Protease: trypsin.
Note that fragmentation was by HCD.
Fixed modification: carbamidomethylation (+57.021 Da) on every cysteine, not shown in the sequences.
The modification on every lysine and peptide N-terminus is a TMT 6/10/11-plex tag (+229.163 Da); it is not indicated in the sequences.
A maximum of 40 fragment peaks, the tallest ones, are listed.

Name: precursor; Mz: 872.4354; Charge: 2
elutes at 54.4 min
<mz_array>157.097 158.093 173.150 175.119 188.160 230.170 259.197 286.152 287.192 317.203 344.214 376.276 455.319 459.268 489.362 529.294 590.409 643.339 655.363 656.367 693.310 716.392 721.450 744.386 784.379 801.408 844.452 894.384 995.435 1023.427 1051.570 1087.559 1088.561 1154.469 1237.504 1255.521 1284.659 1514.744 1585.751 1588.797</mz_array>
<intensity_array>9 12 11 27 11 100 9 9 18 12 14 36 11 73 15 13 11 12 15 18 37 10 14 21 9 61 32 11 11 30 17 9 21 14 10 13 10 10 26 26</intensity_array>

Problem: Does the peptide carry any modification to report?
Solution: The answer is no.

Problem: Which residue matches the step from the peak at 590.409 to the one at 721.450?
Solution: Gap of 131.041 observed, consistent with residue mass 131.040 for methionine (M).

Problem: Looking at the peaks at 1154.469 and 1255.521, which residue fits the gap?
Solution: A difference of 101.052 is observed; it matches threonine (T), residue mass 101.048.

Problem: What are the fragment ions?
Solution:
230.170 tag ion
317.203 b1
376.276 y1
489.362 y2
590.409 y3
693.310 b4
721.450 y4
894.384 b6
995.435 a7
1023.427 b7
1051.570 y7
1154.469 b8
1237.504 b9-18
1255.521 b9

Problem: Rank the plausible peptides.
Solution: STCDSNEMTIK [99%]

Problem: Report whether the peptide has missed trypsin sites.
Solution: None were missed.